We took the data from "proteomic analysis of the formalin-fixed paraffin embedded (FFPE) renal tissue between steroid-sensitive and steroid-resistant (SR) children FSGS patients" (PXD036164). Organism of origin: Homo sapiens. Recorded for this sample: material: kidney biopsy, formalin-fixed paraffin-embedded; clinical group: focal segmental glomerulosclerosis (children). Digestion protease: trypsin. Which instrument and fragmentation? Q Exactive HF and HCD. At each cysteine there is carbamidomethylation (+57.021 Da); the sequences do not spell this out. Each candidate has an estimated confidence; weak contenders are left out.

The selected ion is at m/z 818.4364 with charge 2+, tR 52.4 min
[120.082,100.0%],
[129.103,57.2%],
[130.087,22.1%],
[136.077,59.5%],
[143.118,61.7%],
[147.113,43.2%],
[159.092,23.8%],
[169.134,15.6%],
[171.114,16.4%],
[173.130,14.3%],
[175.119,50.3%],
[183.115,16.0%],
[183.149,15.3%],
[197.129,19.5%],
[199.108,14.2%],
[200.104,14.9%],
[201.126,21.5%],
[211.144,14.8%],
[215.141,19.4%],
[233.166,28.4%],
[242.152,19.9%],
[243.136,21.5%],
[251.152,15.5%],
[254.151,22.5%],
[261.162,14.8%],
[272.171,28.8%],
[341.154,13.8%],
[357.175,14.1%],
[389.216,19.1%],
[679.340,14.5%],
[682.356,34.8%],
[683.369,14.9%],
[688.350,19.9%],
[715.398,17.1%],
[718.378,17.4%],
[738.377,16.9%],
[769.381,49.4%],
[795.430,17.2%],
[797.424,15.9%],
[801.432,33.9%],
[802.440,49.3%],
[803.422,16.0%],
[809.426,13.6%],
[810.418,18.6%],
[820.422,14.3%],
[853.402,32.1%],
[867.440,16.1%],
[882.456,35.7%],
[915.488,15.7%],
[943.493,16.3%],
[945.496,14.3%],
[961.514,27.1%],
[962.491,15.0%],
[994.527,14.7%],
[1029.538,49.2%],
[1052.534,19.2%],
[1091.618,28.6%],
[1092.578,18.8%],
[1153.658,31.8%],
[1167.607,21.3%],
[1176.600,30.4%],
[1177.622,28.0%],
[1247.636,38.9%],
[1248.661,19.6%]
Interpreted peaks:
Imm-F	120.082
y1	175.119
y6	769.381
y8	1029.538
y10	1247.636
y7	882.456
y5	682.356
y9	1176.600
y2	272.171
a2	233.166
y11 2+	688.350
b3	389.216
b2	261.162
y11-H2O 2+	679.340
precursor-H2O 2+	809.426
Possible identities:
#1 FLQAFFISHCLPR [99%]
Modified residues: only the fixed ones
Mass error: +11.7 ppm
Bond coverage: 9 of 12
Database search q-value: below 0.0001
Organism: Homo sapiens
Observed mass: 1634.858 Da